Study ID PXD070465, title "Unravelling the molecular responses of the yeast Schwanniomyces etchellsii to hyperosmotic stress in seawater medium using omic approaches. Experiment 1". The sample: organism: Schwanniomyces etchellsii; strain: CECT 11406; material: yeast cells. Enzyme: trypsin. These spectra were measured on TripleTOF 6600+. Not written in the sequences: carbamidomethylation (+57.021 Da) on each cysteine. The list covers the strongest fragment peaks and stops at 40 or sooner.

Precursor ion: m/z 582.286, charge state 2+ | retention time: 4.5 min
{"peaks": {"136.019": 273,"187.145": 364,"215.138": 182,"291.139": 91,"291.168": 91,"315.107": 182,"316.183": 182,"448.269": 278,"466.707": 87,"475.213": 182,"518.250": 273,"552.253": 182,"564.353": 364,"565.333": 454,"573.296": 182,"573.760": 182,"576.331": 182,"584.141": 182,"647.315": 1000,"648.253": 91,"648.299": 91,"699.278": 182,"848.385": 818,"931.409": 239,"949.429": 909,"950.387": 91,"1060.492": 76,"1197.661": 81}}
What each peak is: 647.315 y6 | 848.385 y8 | 949.429 y9 | 475.213 y9²⁺ | 215.138 b2 | 316.183 b3 | 931.409 y9-H2O | 466.707 y9-NH3²⁺ | 187.145 a2 | 573.760 parent-NH3²⁺
Rank 1: TLTNSPSSNSR
How sure: fairly confident
Chemical formula: C45H78N16O20 | Theoretical neutral mass: 1162.5578 Da | Matched intensity: 55% | Precursor neutral mass: 1162.557 Da | Order not fixed by the main ion series: T1-L2, N4-S5, P6-R11